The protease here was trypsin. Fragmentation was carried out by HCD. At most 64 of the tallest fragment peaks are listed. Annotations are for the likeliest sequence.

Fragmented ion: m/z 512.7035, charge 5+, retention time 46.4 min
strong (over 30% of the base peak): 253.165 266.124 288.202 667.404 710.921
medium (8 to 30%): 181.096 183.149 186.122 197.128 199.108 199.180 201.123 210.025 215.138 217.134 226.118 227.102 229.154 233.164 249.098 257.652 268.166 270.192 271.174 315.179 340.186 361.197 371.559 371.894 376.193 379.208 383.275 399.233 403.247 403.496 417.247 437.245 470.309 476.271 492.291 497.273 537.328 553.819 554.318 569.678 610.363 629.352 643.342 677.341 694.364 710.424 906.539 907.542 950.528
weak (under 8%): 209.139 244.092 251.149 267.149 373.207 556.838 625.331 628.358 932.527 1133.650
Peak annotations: [(288.202, "y2"), (417.247, "y3"), (257.652, "y4 2+"), (643.342, "y5"), (950.528, "y8"), (553.819, "y9 2+"), (610.363, "y10 2+"), (710.424, "y12 2+"), (266.124, "b2"), (379.208, "b3"), (492.291, "b4"), (629.352, "b5"), (315.179, "b5 2+"), (537.328, "b14 3+"), (569.678, "b15 3+"), (270.192, "y2-H2O"), (271.174, "y2-NH3"), (399.233, "y3-H2O"), (497.273, "y4-NH3"), (625.331, "y5-H2O"), (932.527, "y8-H2O"), (907.542, "y16-H2O 2+"), (249.098, "b2-NH3"), (361.197, "b3-H2O"), (199.108, "internal EP-CO"), (201.123, "internal LS"), (227.102, "internal EP"), (251.149, "internal IH"), (340.186, "internal PLE"), (383.275, "internal LIR"), (470.309, "internal SLIR"), (554.318, "y9 2+ isotope")]
Proposed sequence: HQIIHVK(cam)GGLSLIRPPLEPEIR [0.70]
Precursor neutral mass: 2558.481 Da